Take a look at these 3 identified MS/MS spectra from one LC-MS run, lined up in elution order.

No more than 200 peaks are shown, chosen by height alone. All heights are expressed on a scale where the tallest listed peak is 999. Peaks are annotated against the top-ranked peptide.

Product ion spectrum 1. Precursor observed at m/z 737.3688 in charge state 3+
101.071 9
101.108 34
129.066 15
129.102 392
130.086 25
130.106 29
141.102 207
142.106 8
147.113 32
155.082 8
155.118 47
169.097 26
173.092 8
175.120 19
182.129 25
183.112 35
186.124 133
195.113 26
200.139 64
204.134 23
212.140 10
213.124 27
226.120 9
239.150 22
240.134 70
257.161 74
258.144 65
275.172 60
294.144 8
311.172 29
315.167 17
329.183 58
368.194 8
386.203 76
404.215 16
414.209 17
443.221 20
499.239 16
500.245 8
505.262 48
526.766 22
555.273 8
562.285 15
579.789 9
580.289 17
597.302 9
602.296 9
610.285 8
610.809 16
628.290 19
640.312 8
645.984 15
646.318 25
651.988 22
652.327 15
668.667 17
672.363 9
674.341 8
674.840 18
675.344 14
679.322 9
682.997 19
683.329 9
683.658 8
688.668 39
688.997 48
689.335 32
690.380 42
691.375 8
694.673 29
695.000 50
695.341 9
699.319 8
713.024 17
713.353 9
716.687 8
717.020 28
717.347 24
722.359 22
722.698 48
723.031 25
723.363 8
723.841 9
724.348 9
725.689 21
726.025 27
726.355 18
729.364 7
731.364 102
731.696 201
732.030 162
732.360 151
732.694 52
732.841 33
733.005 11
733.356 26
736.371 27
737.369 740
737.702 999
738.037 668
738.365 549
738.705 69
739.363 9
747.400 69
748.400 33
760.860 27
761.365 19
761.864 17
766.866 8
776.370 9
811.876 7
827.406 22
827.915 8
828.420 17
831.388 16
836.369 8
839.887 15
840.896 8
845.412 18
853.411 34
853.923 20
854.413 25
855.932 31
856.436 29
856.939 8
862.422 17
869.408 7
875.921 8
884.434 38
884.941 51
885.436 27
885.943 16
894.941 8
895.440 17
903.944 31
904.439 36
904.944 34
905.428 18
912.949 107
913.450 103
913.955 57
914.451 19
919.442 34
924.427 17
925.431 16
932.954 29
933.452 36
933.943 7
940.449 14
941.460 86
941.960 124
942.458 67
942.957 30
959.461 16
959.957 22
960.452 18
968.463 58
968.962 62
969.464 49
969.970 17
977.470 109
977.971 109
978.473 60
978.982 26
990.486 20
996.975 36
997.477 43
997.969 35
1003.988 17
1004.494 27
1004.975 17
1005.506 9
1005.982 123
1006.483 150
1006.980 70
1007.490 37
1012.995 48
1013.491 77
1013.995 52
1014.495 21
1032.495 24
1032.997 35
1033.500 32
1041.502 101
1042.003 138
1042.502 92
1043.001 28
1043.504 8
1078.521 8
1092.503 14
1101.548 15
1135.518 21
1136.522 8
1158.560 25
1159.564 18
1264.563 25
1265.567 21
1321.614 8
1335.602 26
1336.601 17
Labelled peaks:
204.13: y2 +KG
562.29: y5 +TEQ
690.38: y6 +K
747.40: y7 +G
862.42: y8 +D
919.44: y9 +G
990.49: y10 +A
1158.56: y12 +PA
579.79: y12^2
855.93: y19^2
884.43: y20^2 +G
912.95: y21^2 +G
941.46: y22^2 +G
1005.98: y23^2 +E
1041.50: y24^2 +A
694.67: y24^3
200.14: b2 +KA
329.18: b3 +E
386.20: b4 +G
443.22: b5 +G
827.41: b10
414.21: b10^2
526.77: b13^2 +PGA
610.81: b15^2 +PA
646.32: b16^2 +A
674.84: b17^2 +G
760.86: b19^2 +DG
1003.99: b23^2
186.12: y2-H2O
315.17: y3-NH3
672.36: y6-H2O
845.41: y8-NH3
875.92: y20-NH3^2
903.94: y21-H2O^2
932.95: y22-NH3^2
996.98: y23-H2O^2
1032.50: y24-H2O^2
1033.00: y24-NH3^2
182.13: b2-H2O
183.11: b2-NH3
311.17: b3-H2O
368.19: b4-H2O
602.30: b15-NH3^2
723.84: b18-NH3^2
101.11: a1
731.36: p-H2O^3
731.70: p-NH3^3
737.37: p^3
129.07: int GA
141.10: int AP-CO
155.08: int PG
169.10: int AP
226.12: int PGA
240.13: int APA
257.16: int QK
101.07: Imm-Q
142.11: int AP-CO+i
675.34: b17^2+i
724.35: b18-NH3^2+i
732.03: p-NH3^3+i
732.36: p-NH3^3+2i
732.69: p-NH3^3+3i
737.70: p^3+i
738.04: p^3+2i
738.37: p^3+3i
748.40: y7+i
761.37: b19^2+i
761.86: b19^2+2i
856.44: y19^2+i
856.94: y19^2+2i
884.94: y20^2+i
885.44: y20^2+2i
885.94: y20^2+3i
904.44: y21-H2O^2+i
904.94: y21-H2O^2+2i
913.45: y21^2+i
913.96: y21^2+2i
914.45: y21^2+3i
933.45: y22-NH3^2+i
941.96: y22^2+i
942.46: y22^2+2i
942.96: y22^2+3i
997.48: y23-H2O^2+i
1004.49: b23^2+i
1006.48: y23^2+i
1006.98: y23^2+2i
1007.49: y23^2+3i
1033.50: y24-NH3^2+i
1042.00: y24^2+i
1042.50: y24^2+2i
1043.00: y24^2+3i
1159.56: y12+i
First choice: KAEGGGGGGRPGAPAAGDGKTEQKG [99%]
Calculated monoisotopic mass: 2209.0836 Da
Error: +0.5 ppm
Organism: Homo sapiens

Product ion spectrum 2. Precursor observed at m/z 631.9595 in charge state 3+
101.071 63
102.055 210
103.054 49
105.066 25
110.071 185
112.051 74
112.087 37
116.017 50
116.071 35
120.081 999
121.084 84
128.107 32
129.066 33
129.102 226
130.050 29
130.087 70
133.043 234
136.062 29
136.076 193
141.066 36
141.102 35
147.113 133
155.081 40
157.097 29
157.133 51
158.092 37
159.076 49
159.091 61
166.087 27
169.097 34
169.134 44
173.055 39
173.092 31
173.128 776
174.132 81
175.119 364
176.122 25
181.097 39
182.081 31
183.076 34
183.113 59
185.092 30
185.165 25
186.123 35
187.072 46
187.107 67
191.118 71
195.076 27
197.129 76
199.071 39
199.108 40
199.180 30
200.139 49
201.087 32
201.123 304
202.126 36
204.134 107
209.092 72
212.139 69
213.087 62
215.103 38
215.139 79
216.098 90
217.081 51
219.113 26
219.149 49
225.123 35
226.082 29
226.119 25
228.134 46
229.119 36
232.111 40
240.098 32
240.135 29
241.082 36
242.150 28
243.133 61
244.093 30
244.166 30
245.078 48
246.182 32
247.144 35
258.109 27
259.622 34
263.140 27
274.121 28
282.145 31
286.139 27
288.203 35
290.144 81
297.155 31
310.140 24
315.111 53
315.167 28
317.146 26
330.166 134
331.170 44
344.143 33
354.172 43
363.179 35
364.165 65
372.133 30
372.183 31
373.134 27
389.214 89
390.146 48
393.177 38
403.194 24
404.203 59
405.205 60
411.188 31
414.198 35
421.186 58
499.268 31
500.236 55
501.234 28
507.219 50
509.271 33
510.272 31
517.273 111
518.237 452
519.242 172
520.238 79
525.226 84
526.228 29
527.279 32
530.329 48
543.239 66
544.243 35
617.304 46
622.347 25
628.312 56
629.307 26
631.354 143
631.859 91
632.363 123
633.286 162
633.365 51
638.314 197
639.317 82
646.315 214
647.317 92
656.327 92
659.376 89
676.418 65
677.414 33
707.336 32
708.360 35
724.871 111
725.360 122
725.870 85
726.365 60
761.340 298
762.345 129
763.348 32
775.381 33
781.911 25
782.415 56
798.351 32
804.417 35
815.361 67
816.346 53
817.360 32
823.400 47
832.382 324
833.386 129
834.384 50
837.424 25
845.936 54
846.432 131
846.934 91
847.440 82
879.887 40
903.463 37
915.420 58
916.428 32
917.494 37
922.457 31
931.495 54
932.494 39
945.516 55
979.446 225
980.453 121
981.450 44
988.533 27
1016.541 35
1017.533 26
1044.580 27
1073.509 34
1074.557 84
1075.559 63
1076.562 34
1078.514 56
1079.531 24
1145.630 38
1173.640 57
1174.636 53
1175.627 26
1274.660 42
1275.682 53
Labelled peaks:
175.12: y1 +R
290.14: y2 +D
389.21: y3 +V
517.27: y4 +Q
646.32: y5 +E
761.34: y6 +D
832.38: y7 +A
979.45: y8 +F
1078.51: y9 +V
543.24: b5
656.33: b6 +I
816.35: b7 +C[Carbamidomethyl]
915.42: b8 +V
158.09: y1-NH3
372.18: y3-NH3
499.27: y4-H2O
628.31: y5-H2O
815.36: y7-NH3
209.09: b2-H2O
310.14: b3-H2O
411.19: b4-H2O
525.23: b5-H2O
638.31: b6-H2O
798.35: b7-H2O
102.06: a1
199.11: a2
317.15: int TTN
373.13: int DEQ
414.20: int PTTN
527.28: int PTTNI
101.07: Imm-Q
112.09: Imm-R-NH3
120.08: Imm-F
133.04: Imm-C(cam)
121.08: Imm-F+i
176.12: y1+i
526.23: b5-H2O+i
544.24: b5+i
639.32: b6-H2O+i
647.32: y5+i
762.35: y6+i
763.35: y6+2i
833.39: y7+i
834.38: y7+2i
916.43: b8+i
980.45: y8+i
981.45: y8+2i
First choice: EPTTNIC[Carbamidomethyl]VFADEQVDR [99%]
Calculated monoisotopic mass: 1892.8574 Da
Error: -0.4 ppm
Organism: Homo sapiens

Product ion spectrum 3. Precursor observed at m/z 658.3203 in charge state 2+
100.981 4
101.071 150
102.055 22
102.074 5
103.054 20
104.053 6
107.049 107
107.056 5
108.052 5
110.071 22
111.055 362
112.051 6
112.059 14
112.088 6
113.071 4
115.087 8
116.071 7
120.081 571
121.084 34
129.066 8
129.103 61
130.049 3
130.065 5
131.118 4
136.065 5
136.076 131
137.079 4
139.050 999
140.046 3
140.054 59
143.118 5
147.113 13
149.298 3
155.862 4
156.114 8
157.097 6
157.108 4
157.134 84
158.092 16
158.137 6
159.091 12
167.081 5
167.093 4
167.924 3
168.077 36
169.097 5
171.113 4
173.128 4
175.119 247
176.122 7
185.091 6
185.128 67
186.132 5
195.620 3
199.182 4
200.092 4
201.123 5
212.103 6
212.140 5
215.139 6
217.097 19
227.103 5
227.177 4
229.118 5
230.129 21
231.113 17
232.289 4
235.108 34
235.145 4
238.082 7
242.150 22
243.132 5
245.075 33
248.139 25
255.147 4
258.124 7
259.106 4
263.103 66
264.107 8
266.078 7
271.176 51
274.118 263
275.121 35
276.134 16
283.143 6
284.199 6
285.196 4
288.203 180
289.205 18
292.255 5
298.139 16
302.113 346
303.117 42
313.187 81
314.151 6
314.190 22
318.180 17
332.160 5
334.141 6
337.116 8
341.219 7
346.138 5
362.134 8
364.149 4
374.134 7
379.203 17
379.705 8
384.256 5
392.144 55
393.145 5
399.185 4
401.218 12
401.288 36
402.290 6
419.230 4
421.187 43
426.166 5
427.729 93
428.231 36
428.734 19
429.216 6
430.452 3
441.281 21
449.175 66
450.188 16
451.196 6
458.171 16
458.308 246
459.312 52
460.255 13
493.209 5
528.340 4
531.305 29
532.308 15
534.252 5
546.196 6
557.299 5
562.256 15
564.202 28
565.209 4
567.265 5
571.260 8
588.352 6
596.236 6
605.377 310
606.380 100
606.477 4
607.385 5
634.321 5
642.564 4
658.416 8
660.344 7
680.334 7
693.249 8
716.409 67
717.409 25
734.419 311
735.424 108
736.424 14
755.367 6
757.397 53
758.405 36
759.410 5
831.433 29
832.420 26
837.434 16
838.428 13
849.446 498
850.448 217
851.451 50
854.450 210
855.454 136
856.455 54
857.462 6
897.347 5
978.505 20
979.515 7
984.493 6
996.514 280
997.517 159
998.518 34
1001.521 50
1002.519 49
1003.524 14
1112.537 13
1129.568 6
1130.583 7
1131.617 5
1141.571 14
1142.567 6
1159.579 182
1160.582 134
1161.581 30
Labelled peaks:
175.12: y1 +R
288.20: y2 +I
401.29: y3 +I
458.31: y4 +G
605.38: y5 +F
734.42: y6 +E
849.45: y7 +D
996.51: y8 +F
1159.58: y9 +Y
157.11: y1-H2O
158.09: y1-NH3
271.18: y2-NH3
384.26: y3-NH3
441.28: y4-NH3
588.35: y5-NH3
716.41: y6-H2O
831.43: y7-H2O
832.42: y7-NH3
978.51: y8-H2O
1141.57: y9-H2O
139.05: b2-H2O
302.11: b3-H2O
693.25: b6-H2O
897.35: b8-H2O
129.07: a2
143.12: int GI-CO
171.11: int GI
199.18: int II-CO
227.18: int II
235.11: int FD-CO
245.08: int DE
263.10: int FD
284.20: int GII
318.18: int FGI
334.14: int EFG
374.13: int FDE-H2O
392.14: int FDE
426.17: int YFD
102.06: Imm-E
112.09: Imm-R-NH3
120.08: Imm-F
136.08: Imm-Y
121.08: Imm-F+i
137.08: Imm-Y+i
140.05: b2-H2O+i
176.12: y1+i
264.11: int FD+i
289.21: y2+i
303.12: b3-H2O+i
393.15: int FDE+i
402.29: y3+i
459.31: y4+i
606.38: y5+i
607.39: y5+2i
717.41: y6-H2O+i
735.42: y6+i
736.42: y6+2i
850.45: y7+i
851.45: y7+2i
979.52: y8-H2O+i
997.52: y8+i
998.52: y8+2i
1142.57: y9-H2O+i
1160.58: y9+i
1161.58: y9+2i
First choice: [Acetyl]-GGYFDEFGIIR [99%]
Calculated monoisotopic mass: 1314.6245 Da
Error: +1.2 ppm
Organism: Homo sapiens

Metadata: organism=Homo sapiens. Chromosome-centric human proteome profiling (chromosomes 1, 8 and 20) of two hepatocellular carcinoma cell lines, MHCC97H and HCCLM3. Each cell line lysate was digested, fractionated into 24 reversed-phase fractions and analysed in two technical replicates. The sample: run type: fraction series; strain: MHCC97H; material: cells; health: hepatocellular carcinoma; method: Q Exactive, data-dependent LC-MS/MS. Peptide fragmentation: HCD.